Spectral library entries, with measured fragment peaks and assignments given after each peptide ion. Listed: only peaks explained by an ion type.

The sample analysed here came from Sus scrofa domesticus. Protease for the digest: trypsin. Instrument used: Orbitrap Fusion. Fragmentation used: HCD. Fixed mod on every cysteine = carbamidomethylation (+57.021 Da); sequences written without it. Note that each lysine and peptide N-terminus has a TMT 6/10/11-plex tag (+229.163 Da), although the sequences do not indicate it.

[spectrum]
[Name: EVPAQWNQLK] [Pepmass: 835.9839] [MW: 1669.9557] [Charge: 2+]
|m/z (Th)|Intensity|annotation|
|---:|---:|---:|
|101.071|4|imm. Q|
|159.091|4|imm. W|
|169.097|5|internal-PA|
|230.170|100|intact tag|
|297.155|7|internal-PAQ|
|331.217|20|a1|
|359.212|86|b1|
|376.275|74|y1|
|430.285|23|a2|
|458.280|58|b2|
|489.359|13|y2|
|555.332|5|b3|
|617.416|34|y3|
|626.370|11|b4|
|725.333|4|internal-PAQWNQ|
|726.430|4|a5|
|731.459|15|y4|
|754.426|16|b5|
|827.470|5|precursor-17(2+)|
|827.969|7|precursor-17(2+) isotope|
|917.537|13|y5|
|1045.597|5|y6|
|1054.551|4|b7|
|1055.556|5|b7 isotope|
|1182.604|4|b8|
|1196.658|6|y8-17|
|1213.681|27|y8|
Estimated probability: 99%

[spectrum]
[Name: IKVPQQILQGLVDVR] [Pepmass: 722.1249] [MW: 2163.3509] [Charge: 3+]
|m/z (Th)|Intensity|annotation|
|---:|---:|---:|
|175.119|37|y1|
|230.170|79|intact tag|
|274.187|100|y2|
|315.259|9|a1|
|343.254|11|b1|
|350.760|19|b2(2+)|
|400.294|18|b3(2+)|
|512.849|18|b5(2+)|
|576.878|48|b6(2+)|
|633.420|24|b7(2+)|
|658.385|8|y6|
|689.962|10|b8(2+)|
|690.464|10|b8(2+) isotope|
|700.511|13|b2|
|782.503|7|b10(2+)|
|783.004|8|b10(2+) isotope|
|799.578|10|b3|
|899.528|17|y8|
|1365.777|8|y12|
Estimated probability: 99%

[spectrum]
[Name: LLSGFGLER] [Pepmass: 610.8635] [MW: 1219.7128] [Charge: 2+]
|m/z (Th)|Intensity|annotation|
|---:|---:|---:|
|120.081|21|imm. F|
|158.092|11|y1-17|
|175.119|61|y1|
|230.170|100|intact tag|
|287.134|9|y2-17|
|315.259|24|a1|
|343.254|35|b1|
|456.337|10|b2|
|543.368|11|b3|
|600.392|21|b4|
|678.353|9|y6|
|719.458|6|a5|
|747.458|12|b5|
|765.386|15|y7|
|804.479|37|b6|
|878.469|26|y8|
|917.561|13|b7|
Estimated probability: 99%